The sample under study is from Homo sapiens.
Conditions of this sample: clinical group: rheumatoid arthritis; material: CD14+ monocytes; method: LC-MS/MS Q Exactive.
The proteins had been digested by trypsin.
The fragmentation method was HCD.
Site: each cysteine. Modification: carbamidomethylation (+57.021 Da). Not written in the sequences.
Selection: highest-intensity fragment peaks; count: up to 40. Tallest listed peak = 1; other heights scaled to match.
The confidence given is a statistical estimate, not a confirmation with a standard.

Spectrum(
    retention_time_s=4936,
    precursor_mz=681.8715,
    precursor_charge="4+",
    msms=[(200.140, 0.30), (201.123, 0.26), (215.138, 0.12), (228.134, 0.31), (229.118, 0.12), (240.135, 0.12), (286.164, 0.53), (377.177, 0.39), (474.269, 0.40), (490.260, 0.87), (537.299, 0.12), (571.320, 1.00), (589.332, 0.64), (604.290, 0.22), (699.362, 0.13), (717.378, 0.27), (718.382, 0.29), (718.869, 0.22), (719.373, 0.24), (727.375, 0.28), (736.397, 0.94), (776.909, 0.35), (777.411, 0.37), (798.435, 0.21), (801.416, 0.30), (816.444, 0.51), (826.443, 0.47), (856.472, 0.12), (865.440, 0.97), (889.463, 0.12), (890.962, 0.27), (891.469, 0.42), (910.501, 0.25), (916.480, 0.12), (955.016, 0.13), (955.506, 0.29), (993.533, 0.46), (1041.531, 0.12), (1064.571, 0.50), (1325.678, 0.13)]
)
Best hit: TGTDKTLVKEVVQNFAKEFVISDR (almost certain)
Modified residues: none | Molecular formula: C121H198N32O39 | Theoretical neutral mass: 2723.4494 Da | Precursor mass error: +2.7 ppm | Bond coverage: 15 of 23 | Organism: Homo sapiens | Neutral mass: 2723.457 Da | Order not fixed by the main ion series: T1-T6, N14-F15, S22-R24
Marked peaks: y3 (377.18), y4 (490.26), y5 (589.33), y6 (736.40), y7 (865.44), y8 (993.53), y9 (1064.57), y11 (1325.68), y12++ (727.38), y13++ (776.91), y14++ (826.44), y15++ (890.96), y16++ (955.02), b6 (604.29), b7 (717.38), b8 (816.44), b10++ (537.30), y5-H2O (571.32), y5-H2O++ (286.16), y6-H2O (718.38), y6-NH3 (719.37), b7-H2O (699.36), b8-H2O (798.44), int(AK) (200.14), int(IS) (201.12), int(TL) (215.14), int(VQ) (228.13), int(EV) (229.12), y13++ isotope (777.41), y15++ isotope (891.47)